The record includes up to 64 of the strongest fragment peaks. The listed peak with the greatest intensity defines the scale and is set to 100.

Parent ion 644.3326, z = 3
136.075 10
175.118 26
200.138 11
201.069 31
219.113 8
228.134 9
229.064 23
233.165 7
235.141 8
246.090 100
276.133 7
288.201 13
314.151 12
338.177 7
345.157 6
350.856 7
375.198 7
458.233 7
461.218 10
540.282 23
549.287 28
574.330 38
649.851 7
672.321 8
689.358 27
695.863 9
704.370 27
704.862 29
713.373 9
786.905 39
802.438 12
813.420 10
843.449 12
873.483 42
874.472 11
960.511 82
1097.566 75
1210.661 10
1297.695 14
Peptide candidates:
1. MNLFQSIHSALDNTLAR (firm)
Formula: C83H135N25O26S
Theoretical neutral mass: 1929.9731 Da
Precursor mass error: +1.5 ppm
Share of listed intensity explained: 79%
Residues the ladder does not order: M1-N2, N13-A16
What each peak is:
mz,ion
175.118,y1 +R
574.330,y5
689.358,y6 +D
802.438,y7 +L
873.483,y8 +A
960.511,y9 +S
1097.566,y10 +H
549.287,y10++
1210.661,y11 +I
1297.695,y12 +S
713.373,y13++ +Q
786.905,y14++ +F
843.449,y15++ +L
246.090,b2 +MN
672.321,y6-NH3
540.282,y10-H2O++
704.370,y13-H2O++
704.862,y13-NH3++
229.064,b2-NH3
200.138,int(NL-CO)
228.134,int(NL)
276.133,int(FQ)

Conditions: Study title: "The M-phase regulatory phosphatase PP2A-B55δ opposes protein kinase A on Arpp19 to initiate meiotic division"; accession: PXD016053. Sample from Xenopus laevis. enzyme=trypsin. Acquired on Q Exactive Plus.